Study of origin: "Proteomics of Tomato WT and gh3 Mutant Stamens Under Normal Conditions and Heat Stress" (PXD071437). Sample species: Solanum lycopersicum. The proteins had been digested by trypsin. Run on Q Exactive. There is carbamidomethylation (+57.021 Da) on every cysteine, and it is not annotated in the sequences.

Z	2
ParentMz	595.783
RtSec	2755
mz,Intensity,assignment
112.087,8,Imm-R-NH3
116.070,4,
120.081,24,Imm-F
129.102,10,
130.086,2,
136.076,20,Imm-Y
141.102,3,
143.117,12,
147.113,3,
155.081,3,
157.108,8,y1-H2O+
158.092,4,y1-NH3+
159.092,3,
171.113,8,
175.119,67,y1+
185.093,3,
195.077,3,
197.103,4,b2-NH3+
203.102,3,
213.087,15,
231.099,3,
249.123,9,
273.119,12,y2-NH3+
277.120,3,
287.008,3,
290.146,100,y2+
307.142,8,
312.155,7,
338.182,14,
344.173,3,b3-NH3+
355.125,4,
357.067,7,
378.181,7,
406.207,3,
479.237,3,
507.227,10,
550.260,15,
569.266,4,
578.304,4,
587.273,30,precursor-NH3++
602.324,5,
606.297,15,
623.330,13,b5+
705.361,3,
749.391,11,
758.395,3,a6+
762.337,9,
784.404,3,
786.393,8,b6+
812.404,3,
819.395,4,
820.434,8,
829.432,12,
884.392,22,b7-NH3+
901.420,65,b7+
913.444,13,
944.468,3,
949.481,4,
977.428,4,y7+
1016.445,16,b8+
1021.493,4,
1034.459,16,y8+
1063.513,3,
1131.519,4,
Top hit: RGFYVYDDR
Reliability: secure, 99%
Species: Solanum lycopersicum
Precursor neutral mass: 1189.551 Da
Order not fixed by the main ion series: F3-V5
Probably mixed in: QNEAFNAELR [z=2] - y5+ at 602.324 | y6+ at 749.391 | y7+ at 820.434 | y9+ at 1063.513